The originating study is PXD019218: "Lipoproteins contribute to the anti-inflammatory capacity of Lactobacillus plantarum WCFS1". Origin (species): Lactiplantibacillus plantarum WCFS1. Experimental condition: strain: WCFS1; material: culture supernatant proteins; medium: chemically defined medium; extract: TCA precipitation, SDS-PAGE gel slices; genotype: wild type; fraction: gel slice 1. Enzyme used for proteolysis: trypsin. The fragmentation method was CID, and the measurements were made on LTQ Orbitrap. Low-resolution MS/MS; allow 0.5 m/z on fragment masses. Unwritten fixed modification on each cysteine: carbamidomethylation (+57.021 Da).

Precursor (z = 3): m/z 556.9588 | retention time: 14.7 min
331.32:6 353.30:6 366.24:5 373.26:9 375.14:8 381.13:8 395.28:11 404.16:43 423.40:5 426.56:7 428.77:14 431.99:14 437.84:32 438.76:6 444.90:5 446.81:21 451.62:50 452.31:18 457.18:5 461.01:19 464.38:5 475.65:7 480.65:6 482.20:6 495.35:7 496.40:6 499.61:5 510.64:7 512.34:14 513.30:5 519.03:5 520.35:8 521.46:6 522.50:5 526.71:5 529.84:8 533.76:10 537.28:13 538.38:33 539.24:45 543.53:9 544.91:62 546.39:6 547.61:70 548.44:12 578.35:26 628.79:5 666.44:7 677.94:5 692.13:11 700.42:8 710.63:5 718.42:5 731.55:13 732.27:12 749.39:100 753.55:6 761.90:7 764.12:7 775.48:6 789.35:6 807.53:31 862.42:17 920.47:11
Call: KSYVNNTLGNGSTVSK
P(correct): 99%
PTMs: none
Elemental formula: C70H117N21O26
Calculated monoisotopic mass: 1667.8479 Da
Precursor mass error: +4.0 ppm
Explained intensity: 36%
Cleavages seen: 4 of 15
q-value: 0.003
Protein match: Oligopeptide ABC transporter, substrate binding protein (oppA, F9UN51)
Position in protein: 324-339
Neutral mass: 1667.855 Da
Annotation:
331.32 6 ?
353.30 6 ?
366.24 5 ?
373.26 9 ?
375.14 8 y8^2
381.13 8 ?
395.28 11 ?
404.16 43 b7^2
423.40 5 ?
426.56 7 ?
428.77 14 ?
431.99 14 y9^2
437.84 32 ?
438.76 6 ?
444.90 5 ?
446.81 21 ?
451.62 50 ?
452.31 18 ?
457.18 5 ?
461.01 19 b8^2
464.38 5 ?
475.65 7 ?
480.65 6 ?
482.20 6 ?
495.35 7 ?
496.40 6 ?
499.61 5 ?
510.64 7 ?
512.34 14 ?
513.30 5 ?
519.03 5 ?
520.35 8 ?
521.46 6 ?
522.50 5 ?
526.71 5 ?
529.84 8 ?
533.76 10 ?
537.28 13 b10-H2O^2
538.38 33 ?
539.24 45 y11^2
543.53 9 ?
544.91 62 ?
546.39 6 b10^2
547.61 70 ?
548.44 12 ?
578.35 26 y6
628.79 5 ?
666.44 7 ?
677.94 5 ?
692.13 11 ?
700.42 8 ?
710.63 5 ?
718.42 5 ?
731.55 13 ?
732.27 12 ?
749.39 100 y8
753.55 6 ?
761.90 7 ?
764.12 7 ?
775.48 6 ?
789.35 6 b7-H2O
807.53 31 b7
862.42 17 y9
920.47 11 b8